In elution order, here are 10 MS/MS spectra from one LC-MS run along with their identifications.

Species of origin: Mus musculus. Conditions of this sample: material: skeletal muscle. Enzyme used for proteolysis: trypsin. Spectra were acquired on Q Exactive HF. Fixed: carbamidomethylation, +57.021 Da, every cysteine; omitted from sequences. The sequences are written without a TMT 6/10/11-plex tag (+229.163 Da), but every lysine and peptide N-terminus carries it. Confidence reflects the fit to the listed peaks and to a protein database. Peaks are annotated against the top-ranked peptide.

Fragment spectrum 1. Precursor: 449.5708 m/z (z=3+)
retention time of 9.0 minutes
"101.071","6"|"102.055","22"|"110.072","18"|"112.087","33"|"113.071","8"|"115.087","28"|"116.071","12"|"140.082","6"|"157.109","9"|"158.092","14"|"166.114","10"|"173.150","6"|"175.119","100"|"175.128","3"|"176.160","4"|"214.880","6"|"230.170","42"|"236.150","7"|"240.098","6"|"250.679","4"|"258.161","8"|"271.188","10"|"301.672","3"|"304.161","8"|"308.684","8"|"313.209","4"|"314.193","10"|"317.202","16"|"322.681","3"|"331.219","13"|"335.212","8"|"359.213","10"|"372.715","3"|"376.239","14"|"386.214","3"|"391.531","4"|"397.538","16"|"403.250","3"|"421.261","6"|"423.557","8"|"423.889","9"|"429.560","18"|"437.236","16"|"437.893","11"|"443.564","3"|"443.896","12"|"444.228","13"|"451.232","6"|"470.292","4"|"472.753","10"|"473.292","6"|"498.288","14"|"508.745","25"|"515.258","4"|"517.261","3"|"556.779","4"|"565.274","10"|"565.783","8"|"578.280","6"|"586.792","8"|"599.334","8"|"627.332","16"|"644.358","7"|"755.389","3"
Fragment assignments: immonium Q (101.071), immonium E (102.055), immonium R-NH3 (112.087), y1-H2O (157.109), y1-NH3 (158.092), y2 2+ (166.114), y1 (175.119), whole tag (230.170), b2 2+ (258.161), y2-H2O (313.209), y2-NH3 (314.193), b3 2+ (322.681), y2 (331.219), b1 (359.213), parent-H2O 3+ (443.564), parent-NH3 3+ (443.896), parent-NH3 3+ 13C (444.228), b5 2+ (451.232), b2-NH3 (498.288), b6 2+ (508.745), b7-NH3 2+ (578.280), b7 2+ (586.792), b3-NH3 (627.332), b3 (644.358), b4-NH3 (755.389)
Rank 1: EREQEDRR, 0.98
Calculated mass: 1345.6901 Da

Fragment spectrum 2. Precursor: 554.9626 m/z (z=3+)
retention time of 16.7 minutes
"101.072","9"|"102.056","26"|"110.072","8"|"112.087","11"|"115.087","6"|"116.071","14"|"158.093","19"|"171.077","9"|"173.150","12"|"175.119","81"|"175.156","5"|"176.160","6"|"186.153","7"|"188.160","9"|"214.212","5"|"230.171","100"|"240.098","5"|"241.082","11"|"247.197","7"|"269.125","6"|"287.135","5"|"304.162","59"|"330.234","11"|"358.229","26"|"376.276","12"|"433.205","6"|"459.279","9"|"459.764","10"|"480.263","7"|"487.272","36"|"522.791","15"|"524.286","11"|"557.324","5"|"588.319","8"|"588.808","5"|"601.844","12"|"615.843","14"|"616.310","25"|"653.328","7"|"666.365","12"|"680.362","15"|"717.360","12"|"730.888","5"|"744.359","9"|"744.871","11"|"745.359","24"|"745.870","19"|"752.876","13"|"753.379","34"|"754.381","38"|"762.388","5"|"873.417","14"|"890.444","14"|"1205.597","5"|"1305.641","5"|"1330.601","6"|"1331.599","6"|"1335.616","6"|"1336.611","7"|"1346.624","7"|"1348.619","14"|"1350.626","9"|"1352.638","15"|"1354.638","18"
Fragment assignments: immonium Q (101.072), immonium E (102.056), immonium R-NH3 (112.087), y1-NH3 (158.093), y1 (175.119), whole tag (230.171), y2-NH3 (287.135), y2 (304.162), a1 (330.234), b1 (358.229), y3 (433.205), a2 (459.279), y5 2+ (459.764), b2 (487.272), y6 2+ (524.286), a3 (588.319), y7 2+ (588.808), b6 2+ (615.843), b3 (616.310), y8 2+ (653.328), b7 2+ (680.362), a4 (717.360), b4 (745.359), b5 (873.417), y8 (1305.641)
Rank 1: QEEEQKEER, 0.99
Calculated mass: 1661.8626 Da

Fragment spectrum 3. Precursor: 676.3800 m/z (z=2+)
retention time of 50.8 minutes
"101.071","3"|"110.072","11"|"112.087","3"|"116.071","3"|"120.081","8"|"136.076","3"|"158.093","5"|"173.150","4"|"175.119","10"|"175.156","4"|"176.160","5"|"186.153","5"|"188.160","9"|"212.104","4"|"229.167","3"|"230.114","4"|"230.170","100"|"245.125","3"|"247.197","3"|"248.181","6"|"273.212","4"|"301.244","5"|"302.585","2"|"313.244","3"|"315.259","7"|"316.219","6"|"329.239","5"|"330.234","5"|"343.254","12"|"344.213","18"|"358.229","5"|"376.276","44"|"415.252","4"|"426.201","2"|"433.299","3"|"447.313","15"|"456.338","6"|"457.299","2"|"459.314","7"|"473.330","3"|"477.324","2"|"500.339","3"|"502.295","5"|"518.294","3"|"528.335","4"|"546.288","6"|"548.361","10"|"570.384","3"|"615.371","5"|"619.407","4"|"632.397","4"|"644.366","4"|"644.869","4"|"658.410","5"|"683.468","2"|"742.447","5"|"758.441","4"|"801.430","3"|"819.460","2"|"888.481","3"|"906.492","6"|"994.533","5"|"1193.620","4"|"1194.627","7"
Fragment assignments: immonium Q (101.071), immonium R-NH3 (112.087), immonium F (120.081), y1-NH3 (158.093), y1 (175.119), whole tag (230.170), y2-NH3 (245.125), a1 (330.234), b1 (358.229), b2 (415.252), a3 (500.339), b3 (528.335), b4 (615.371), b6 (819.460), b7-H2O (888.481), b7 (906.492), y10 (994.533)
Rank 1: QGLSFGSLASR, 0.90
Calculated mass: 1350.7459 Da

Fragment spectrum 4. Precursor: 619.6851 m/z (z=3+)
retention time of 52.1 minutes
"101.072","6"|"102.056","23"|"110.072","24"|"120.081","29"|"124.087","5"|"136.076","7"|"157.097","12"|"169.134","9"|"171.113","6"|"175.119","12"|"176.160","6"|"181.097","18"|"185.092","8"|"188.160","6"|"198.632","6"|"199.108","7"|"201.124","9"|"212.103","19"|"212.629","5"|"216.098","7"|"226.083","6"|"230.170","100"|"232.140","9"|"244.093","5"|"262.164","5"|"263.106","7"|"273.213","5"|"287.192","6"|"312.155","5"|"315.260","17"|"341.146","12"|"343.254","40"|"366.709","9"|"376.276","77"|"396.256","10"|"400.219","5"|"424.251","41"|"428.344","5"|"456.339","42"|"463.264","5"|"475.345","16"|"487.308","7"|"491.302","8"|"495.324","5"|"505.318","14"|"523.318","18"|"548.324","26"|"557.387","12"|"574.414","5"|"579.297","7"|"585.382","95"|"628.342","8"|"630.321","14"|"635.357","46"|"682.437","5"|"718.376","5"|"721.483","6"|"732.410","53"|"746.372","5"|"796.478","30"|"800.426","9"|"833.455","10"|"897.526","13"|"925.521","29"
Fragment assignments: immonium E (102.056), int. PS-CO (157.097), int. TP-CO (171.113), int. TP-H2O (181.097), int. PS (185.092), int. TP (199.108), int. VT (201.124), int. PN (212.103), int. NE-CO (216.098), int. NE-H2O (226.083), whole tag (230.170), int. NE (244.093), a1 (315.260), int. EPN (341.146), b1 (343.254), y5 2+ (366.709), y1 (376.276), a2 (428.344), b2 (456.339), y2 (491.302), y3 (548.324), a3 (557.387), b3 (585.382), y4 (635.357), b4 (682.437), y5 (732.410), b5 (796.478), y6 (833.455), a6 (897.526), b6 (925.521)
Rank 1: IIEPNEVTPSGDK, 0.99
Calculated mass: 1856.0297 Da

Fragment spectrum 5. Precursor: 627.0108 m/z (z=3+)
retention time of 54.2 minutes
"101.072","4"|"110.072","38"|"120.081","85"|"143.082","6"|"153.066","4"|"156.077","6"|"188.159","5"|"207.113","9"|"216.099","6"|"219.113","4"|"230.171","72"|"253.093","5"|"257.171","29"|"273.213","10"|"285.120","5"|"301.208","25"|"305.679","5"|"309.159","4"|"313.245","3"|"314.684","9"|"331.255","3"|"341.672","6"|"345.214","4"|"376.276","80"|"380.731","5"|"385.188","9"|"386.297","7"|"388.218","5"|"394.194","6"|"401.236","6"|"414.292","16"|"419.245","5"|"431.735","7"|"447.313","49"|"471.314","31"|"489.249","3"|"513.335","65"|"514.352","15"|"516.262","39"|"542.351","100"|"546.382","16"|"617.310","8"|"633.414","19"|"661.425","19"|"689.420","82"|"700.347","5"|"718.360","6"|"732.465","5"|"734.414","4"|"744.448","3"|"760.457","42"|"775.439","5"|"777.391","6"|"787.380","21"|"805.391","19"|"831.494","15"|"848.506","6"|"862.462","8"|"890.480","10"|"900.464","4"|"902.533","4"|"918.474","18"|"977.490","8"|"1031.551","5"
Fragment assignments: immonium H (110.072), immonium F (120.081), int. AA (143.082), int. AF (219.113), whole tag (230.171), int. DH (253.093), y2 2+ (257.171), a1 (273.213), b1 (301.208), y3-H2O 2+ (305.679), y3 2+ (314.684), y1 (376.276), a2 (386.297), y4 2+ (388.218), b2 (414.292), y5 2+ (431.735), b3 (471.314), y6 2+ (489.249), y2 (513.335), a4 (514.352), b4 (542.351), a5 (661.425), b5 (689.420), a6 (732.465), b6 (760.457), b7 (831.494), y5 (862.462), b8 (902.533), y6 (977.490)
Rank 1: AIGAFAAADSFDHK, 0.99
Calculated mass: 1878.0041 Da

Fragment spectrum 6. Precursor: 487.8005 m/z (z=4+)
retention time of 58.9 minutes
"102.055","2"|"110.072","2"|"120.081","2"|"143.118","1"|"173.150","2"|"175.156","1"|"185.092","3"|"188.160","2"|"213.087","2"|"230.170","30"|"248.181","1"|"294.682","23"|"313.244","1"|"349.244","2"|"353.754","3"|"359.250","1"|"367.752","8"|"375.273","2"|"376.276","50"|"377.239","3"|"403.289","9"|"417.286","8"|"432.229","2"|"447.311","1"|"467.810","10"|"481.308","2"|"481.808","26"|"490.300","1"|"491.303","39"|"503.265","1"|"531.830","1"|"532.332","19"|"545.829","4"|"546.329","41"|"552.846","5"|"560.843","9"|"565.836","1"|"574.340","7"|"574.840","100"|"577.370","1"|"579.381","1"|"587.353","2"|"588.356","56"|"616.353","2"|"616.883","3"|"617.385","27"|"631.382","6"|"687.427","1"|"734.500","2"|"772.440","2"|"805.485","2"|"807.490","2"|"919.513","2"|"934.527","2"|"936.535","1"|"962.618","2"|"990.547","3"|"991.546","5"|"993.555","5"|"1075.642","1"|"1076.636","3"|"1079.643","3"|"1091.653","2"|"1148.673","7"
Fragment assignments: immonium E (102.055), immonium F (120.081), int. PD-CO (185.092), int. PD (213.087), whole tag (230.170), y3 2+ (294.682), a1 (349.244), y1-NH3 (359.250), b2 2+ (367.752), y1 (376.276), b1 (377.239), b3 2+ (417.286), b4 2+ (481.808), y2 (491.303), b5 2+ (546.329), b6-H2O 2+ (565.836), b6 2+ (574.840), y3 (588.356), b7 2+ (631.382), y4 (687.427), b2 (734.500), b4 (962.618), b5 (1091.653), b6 (1148.673)
Rank 1: FKVEEGIVPDK, 0.99
Calculated mass: 1947.1649 Da

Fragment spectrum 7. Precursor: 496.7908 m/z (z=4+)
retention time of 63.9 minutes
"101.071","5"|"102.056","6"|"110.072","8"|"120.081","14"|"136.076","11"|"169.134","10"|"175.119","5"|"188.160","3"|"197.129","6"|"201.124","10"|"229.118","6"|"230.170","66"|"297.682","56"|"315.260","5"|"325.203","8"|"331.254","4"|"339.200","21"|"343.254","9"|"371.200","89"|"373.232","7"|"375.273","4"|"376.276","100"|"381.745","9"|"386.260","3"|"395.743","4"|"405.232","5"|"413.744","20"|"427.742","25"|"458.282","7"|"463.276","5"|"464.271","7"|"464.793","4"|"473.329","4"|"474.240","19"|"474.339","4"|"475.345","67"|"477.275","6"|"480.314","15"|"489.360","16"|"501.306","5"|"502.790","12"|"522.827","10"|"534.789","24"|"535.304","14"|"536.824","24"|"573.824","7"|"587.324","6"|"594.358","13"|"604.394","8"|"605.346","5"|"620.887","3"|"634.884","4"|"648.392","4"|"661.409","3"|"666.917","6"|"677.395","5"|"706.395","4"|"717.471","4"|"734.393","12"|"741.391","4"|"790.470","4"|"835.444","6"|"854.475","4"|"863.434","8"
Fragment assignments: immonium H (110.072), int. DL-CO (201.124), int. DL (229.118), whole tag (230.170), b3 2+ (297.682), a1 (315.260), b1 (343.254), b4 2+ (371.200), y1 (376.276), b5 2+ (427.742), int. NM[Oxidation]IV (474.240), y2 (475.345), b6 2+ (477.275), b2 (480.314), b7 2+ (534.789), b3 (594.358), b4-CH4SO (677.395), b4 (741.391), b5 (854.475)
Rank 1: LHNM[Oxidation]IVDLDNVVK, 0.99
Calculated mass: 1983.1229 Da

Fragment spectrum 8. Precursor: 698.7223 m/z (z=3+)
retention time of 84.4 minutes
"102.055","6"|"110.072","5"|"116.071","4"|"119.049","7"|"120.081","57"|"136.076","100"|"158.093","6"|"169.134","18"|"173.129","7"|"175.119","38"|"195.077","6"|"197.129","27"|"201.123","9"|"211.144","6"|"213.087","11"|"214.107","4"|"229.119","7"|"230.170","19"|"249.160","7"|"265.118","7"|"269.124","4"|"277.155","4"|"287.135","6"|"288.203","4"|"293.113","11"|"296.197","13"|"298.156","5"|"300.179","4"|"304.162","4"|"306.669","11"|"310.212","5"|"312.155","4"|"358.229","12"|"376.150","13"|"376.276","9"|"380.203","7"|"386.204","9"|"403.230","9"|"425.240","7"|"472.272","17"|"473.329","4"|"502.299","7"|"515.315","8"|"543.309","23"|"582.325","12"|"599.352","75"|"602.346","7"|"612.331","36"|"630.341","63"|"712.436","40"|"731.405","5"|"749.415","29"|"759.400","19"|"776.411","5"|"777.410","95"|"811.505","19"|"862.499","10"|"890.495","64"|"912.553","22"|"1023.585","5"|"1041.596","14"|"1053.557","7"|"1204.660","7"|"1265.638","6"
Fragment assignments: immonium E (102.055), immonium F (120.081), immonium Y (136.076), y1-NH3 (158.093), int. PV-CO (169.134), int. TV-CO (173.129), y1 (175.119), int. PV (197.129), int. TV (201.123), int. LP (211.144), int. VE (229.119), whole tag (230.170), int. LY-CO (249.160), int. YE-CO (265.118), int. LY (277.155), y2-NH3 (287.135), int. YE (293.113), int. PVV (296.197), y5 2+ (300.179), y2 (304.162), int. VLP (310.212), b1 (358.229), y3-NH3 (386.204), y3 (403.230), int. PVVE (425.240), b2 (472.272), y4 (502.299), a3 (515.315), b3 (543.309), y5-NH3 (582.325), y5 (599.352), a4 (602.346), b4-H2O (612.331), b4 (630.341), y6 (712.436), a5 (749.415), b5-H2O (759.400), b5 (777.410), y7 (811.505), a6 (862.499), b6 (890.495), y8 (912.553), y9-H2O (1023.585), y9 (1041.596), b7 (1053.557), y10 (1204.660), b9-H2O (1265.638)
Rank 1: QNASFLYETVLPVVER, 0.99
Calculated mass: 2093.1360 Da

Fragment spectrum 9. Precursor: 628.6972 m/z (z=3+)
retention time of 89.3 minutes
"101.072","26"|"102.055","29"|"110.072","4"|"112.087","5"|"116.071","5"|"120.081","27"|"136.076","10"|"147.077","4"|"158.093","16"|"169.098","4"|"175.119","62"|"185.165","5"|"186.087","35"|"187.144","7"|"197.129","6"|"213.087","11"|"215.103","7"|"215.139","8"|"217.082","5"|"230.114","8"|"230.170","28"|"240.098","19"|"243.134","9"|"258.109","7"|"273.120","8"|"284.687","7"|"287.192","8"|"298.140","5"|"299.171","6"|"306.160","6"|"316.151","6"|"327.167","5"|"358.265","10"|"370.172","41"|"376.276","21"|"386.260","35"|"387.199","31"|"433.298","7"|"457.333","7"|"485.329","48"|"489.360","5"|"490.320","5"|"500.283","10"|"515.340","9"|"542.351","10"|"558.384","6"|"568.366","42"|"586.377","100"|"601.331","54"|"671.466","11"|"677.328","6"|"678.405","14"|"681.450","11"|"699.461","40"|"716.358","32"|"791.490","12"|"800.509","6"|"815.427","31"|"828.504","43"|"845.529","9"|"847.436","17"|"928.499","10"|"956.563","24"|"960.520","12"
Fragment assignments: immonium Q (101.072), immonium E (102.055), immonium R-NH3 (112.087), y1-NH3 (158.093), y1 (175.119), int. TI-CO (187.144), int. TI-H2O (197.129), int. PD (213.087), int. VD (215.103), int. TI (215.139), int. DT (217.082), int. EQ-CO (230.114), whole tag (230.170), int. EQ-H2O (240.098), int. IE (243.134), int. EQ (258.109), y2-NH3 (273.120), b1 (287.192), int. VDT-H2O (298.140), int. VDT (316.151), a2 (358.265), y3-NH3 (370.172), b2 (386.260), y3 (387.199), a3 (457.333), b3 (485.329), y4 (500.283), a4 (558.384), b4-H2O (568.366), b4 (586.377), y5 (601.331), a5 (671.466), b5-H2O (681.450), b5 (699.461), y6 (716.358), a6 (800.509), y7 (815.427), b6 (828.504), b7 (956.563)
Rank 1: GVVTIEQIVDTLPDR, 0.99
Calculated mass: 1883.0567 Da
Another precursor seems to contribute: TLAYLFSGAAAAAEAESGGGGGK, charge 4, m/z 629.34; its peaks: y1 (376.276), y2 (433.298), y3 (490.320), b3 (515.340), b4 (678.405), b5 (791.490)

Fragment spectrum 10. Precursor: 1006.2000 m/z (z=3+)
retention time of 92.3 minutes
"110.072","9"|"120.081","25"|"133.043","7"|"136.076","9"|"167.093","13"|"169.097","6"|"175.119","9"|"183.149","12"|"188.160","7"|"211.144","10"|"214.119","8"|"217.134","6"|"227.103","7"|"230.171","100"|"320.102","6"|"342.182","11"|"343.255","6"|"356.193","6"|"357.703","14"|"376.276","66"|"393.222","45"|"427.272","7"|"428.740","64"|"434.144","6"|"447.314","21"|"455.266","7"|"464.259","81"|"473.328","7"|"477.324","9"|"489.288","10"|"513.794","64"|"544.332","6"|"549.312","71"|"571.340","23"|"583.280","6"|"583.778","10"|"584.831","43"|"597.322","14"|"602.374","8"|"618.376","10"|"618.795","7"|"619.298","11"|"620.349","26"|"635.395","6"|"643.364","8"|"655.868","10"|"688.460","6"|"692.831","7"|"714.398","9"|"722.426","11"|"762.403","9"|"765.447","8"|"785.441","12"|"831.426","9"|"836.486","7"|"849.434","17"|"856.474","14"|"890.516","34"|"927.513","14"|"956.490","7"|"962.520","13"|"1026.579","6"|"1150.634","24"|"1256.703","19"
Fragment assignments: immonium F (120.081), immonium C(cam) (133.043), y1 (175.119), whole tag (230.171), b3 (489.288), b4 (602.374), b5 (762.403), b6-H2O (831.426), b6 (849.434), b7 (962.520), y11 (1256.703)
Rank 1: SATLCSLPSCPPFIPLNFEATPIVR, 0.90
Calculated mass: 3015.5765 Da